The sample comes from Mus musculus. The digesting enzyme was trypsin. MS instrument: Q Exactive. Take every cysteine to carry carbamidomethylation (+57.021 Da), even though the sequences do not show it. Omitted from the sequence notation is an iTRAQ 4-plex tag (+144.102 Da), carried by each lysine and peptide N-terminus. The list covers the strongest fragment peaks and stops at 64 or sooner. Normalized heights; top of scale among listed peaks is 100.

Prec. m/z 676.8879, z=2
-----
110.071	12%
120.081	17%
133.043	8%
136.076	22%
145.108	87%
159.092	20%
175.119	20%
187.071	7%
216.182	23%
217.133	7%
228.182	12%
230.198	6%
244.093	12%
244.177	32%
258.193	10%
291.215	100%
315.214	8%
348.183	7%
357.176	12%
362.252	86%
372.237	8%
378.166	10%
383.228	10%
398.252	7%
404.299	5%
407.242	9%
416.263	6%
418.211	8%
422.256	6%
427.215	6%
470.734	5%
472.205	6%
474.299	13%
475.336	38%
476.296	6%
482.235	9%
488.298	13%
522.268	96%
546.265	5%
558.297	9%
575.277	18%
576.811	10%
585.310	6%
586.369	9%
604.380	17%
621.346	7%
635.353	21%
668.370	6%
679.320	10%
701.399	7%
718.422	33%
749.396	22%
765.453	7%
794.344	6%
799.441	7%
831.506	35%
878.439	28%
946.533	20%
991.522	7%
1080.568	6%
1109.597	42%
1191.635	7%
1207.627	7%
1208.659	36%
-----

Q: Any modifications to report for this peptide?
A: No modifications to list.

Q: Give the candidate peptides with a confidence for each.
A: {"VYDLNEIAK": "confident"}

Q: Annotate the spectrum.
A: immonium Y at 136.076; whole tag at 145.108; a1 at 216.182; int. NE at 244.093; b1 at 244.177; y1 at 291.215; int. LNE at 357.176; y2 at 362.252; b2 at 407.242; int. DLNE at 472.205; y3 at 475.336; b3 at 522.268; y4-H2O at 586.369; y4 at 604.380; b4 at 635.353; prec-NH3(2+) at 668.370; y5-NH3 at 701.399; y5 at 718.422; b5 at 749.396; y6 at 831.506; b6 at 878.439; y7 at 946.533; b7 at 991.522; y8 at 1109.597

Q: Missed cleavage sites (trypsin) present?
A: Missed cleavages: none.

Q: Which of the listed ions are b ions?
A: b1, b2, b3, b4, b5, b6 and b7.